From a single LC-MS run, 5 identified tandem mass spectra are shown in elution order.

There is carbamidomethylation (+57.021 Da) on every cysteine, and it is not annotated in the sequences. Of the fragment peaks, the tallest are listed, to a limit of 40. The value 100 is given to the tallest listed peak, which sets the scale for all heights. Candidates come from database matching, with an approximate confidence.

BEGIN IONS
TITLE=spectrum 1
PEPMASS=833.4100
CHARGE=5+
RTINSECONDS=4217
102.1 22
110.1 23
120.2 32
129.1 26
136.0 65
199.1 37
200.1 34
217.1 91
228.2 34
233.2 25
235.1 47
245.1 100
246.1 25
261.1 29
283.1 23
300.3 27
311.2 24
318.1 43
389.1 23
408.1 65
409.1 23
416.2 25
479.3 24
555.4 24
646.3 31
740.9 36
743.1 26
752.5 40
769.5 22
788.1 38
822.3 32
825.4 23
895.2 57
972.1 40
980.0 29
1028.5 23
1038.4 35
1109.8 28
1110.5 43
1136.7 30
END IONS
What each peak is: 110.1 immonium H, 120.2 immonium F, 129.1 y1-18, 136.0 immonium Y, 233.2 a2, 261.1 b2, 416.2 y3, 555.4 b12(2+), 646.3 b7-18, 752.5 y13(2+), 769.5 y21(3+), 788.1 y14(2+), 822.3 b9, 895.2 y16(2+) or y24(3+), 980.0 y18(2+), 1038.4 b11, 1110.5 y20(2+)
Interpretation: YPTAGSSSASEAQPFYVNSPYGITLAHNGNLTNAHELRK
Estimated probability: 90%
Calculated monoisotopic mass: 4162.0144 Da; Neutral mass: 4162.014 Da; Order taken from the database: Y1-P2, T3-A9, S10-E11, Q13-N18, P20-Y21, G22-L25, H27-E36, L37-K39

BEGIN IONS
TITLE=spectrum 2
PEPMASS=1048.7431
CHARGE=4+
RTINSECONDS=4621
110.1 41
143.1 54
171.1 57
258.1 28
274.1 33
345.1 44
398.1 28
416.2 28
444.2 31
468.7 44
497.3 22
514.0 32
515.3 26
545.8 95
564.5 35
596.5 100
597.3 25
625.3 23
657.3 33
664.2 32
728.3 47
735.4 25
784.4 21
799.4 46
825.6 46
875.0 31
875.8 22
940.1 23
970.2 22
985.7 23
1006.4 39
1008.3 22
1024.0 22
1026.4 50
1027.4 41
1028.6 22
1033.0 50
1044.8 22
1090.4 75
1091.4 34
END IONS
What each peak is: 110.1 immonium H, 143.1 a2, 171.1 b2, 258.1 b3, 416.2 a5, 444.2 b5, 468.7 y8(2+), 497.3 y9(2+) or b6-18, 515.3 b6, 596.5 y11(2+), 657.3 y5, 728.3 y6, 784.4 y14(2+), 799.4 y7, 825.6 b17(2+), 875.0 b18(2+), 1090.4 y10, 1091.4 y10 iso1
Interpretation: VASGEAGGITQHIGAYHVETDNGM(+15.99)ITFLDTPGHAAFTSM(+15.99)R
Estimated probability: 90%
Calculated monoisotopic mass: 4190.9426 Da; Neutral mass: 4190.943 Da; Order taken from the database: V1-A2, G4-E5, G7-H17, E19-T26, F27-D29, P31-G32, F36-R40

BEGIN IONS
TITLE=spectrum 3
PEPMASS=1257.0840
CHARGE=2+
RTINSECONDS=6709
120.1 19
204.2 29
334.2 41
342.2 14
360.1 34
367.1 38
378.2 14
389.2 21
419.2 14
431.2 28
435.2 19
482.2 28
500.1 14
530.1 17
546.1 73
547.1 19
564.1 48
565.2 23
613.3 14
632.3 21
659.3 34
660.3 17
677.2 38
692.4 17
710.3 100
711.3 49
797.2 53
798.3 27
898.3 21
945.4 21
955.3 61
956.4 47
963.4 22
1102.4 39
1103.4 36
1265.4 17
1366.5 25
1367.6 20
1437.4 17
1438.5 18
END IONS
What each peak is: 120.1 immonium F, 204.2 y2, 360.1 b3-18, 367.1 y3, 378.2 b3, 431.2 b4-18, 482.2 y4, 546.1 b5-18, 547.1 b5-18 iso1, 564.1 b5, 565.2 b5 iso1, 613.3 y5, 659.3 b6-18, 660.3 b6-18 iso1, 677.2 b6, 710.3 y6, 711.3 y6 iso1, 797.2 y7, 798.3 y7 iso1, 898.3 y8, 945.4 b9-18, 955.3 y9, 956.4 y9 iso1, 963.4 b9, 1102.4 y10, 1265.4 y11, 1366.5 y12, 1367.6 y12 iso1
Interpretation: ETFADIGQTLATYFGTSPMDYGK
Estimated probability: 99%
Calculated monoisotopic mass: 2512.1468 Da; Neutral mass: 2512.153 Da; Order taken from the database: E1-F3, A4-D5, G7-T9, L10-A11, G22-K23

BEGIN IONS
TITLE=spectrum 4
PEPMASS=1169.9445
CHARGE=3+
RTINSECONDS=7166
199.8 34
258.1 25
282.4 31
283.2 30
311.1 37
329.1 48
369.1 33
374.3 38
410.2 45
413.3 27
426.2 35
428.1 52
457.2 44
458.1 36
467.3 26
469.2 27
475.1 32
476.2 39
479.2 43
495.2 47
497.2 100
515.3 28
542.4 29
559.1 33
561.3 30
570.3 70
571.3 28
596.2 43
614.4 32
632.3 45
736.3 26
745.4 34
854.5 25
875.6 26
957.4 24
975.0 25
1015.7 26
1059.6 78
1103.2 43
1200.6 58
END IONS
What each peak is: 258.1 b3, 311.1 b4-18, 329.1 b4, 410.2 b5-18, 428.1 b5, 495.2 y4, 515.3 b6, 614.4 b7, 632.3 y5, 745.4 y6, 957.4 b19(2+) or y8, 1059.6 y20(2+), 1103.2 y21(2+), 1200.6 y11
Interpretation: EAGAVSVVDNTFLSPALQNPLALGADLVLHSCTK
Estimated probability: 90%
Calculated monoisotopic mass: 3506.8079 Da; Neutral mass: 3506.812 Da; Order taken from the database: E1-G3, V8-L13, P15-L23, G24-V28, S31-K34

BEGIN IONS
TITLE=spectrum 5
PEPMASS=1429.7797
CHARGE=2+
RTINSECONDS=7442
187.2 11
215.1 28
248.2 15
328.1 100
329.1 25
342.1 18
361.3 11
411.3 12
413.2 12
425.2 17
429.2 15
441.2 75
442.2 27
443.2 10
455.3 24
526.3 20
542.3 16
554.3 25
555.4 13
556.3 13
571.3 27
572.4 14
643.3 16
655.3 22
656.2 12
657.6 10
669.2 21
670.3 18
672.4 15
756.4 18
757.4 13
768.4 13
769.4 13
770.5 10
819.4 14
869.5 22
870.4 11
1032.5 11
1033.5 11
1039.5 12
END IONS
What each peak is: 187.2 a2, 215.1 b2, 248.2 y2, 328.1 b3, 361.3 y3, 413.2 a4, 441.2 b4, 442.2 b4 iso1, 526.3 a5, 554.3 b5, 571.3 y5, 669.2 b6, 672.4 y6, 768.4 b7, 819.4 y7, 869.5 b8, 870.4 b8 iso1, 1032.5 y10
Interpretation: DVLLLDVTPLSLGIETM(+15.99)GGVM(+15.99)TPLITK
Estimated probability: 99%
Calculated monoisotopic mass: 2857.5432 Da; Neutral mass: 2857.545 Da; Order taken from the database: D1-V2, P9-M17, G18-V20, P23-L24, T26-K27

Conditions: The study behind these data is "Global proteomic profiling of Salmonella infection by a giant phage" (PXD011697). Taxon: Salmonella phage SPN3US. Digestion enzyme: trypsin. MS instrument: Orbitrap Fusion Lumos. The fragment scans are low resolution (about ±0.5 m/z).